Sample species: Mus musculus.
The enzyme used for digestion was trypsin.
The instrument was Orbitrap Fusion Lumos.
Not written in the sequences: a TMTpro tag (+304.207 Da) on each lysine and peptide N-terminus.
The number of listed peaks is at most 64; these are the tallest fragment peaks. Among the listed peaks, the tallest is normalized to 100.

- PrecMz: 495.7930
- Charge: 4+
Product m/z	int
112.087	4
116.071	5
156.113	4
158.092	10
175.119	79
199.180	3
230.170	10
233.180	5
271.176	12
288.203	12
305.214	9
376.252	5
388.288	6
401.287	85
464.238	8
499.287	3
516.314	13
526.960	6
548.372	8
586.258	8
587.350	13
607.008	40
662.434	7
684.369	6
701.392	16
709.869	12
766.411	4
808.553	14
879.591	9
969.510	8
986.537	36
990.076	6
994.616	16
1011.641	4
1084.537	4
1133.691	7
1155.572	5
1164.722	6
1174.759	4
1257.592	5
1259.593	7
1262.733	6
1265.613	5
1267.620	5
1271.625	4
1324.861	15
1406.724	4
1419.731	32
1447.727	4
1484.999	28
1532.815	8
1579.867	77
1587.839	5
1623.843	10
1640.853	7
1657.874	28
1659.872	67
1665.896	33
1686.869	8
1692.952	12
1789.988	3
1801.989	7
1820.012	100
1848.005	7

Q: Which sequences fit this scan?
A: AKADRENADIIR (confidence 99%)

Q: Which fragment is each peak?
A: 112.087 [imm R-NH3]; 158.092 [y(1)-NH3]; 175.119 [y(1)]; 271.176 [y(2)-NH3]; 288.203 [y(2)]; 305.214 [whole tag]; 376.252 [b(1)]; 401.287 [y(3)]; 499.287 [y(4)-NH3]; 516.314 [y(4)]; 587.350 [y(5)]; 684.369 [y(6)-NH3]; 701.392 [y(6)]; 808.553 [b(2)]; 879.591 [b(3)]; 969.510 [y(8)-NH3]; 986.537 [y(8)]; 994.616 [b(4)]; 1084.537 [y(9)-NH3]; 1133.691 [b(5)-NH3]; 1155.572 [y(10)-NH3]; 1262.733 [b(6)-NH3]; 1579.867 [b(9)]; 1692.952 [b(10)]

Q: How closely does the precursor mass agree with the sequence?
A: The calculated m/z is 495.7925, so the error is +1.0 ppm.

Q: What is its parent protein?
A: ATPase family AAA domain-containing protein 3A (Atad3a, Q925I1), residues 196 to 207.

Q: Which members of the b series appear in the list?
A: b1, b2, b3, b4, b9 and b10.

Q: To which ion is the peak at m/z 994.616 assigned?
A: Assignment for m/z 994.616: b(4), i.e. the first 4 residues (AKAD), charge 1+.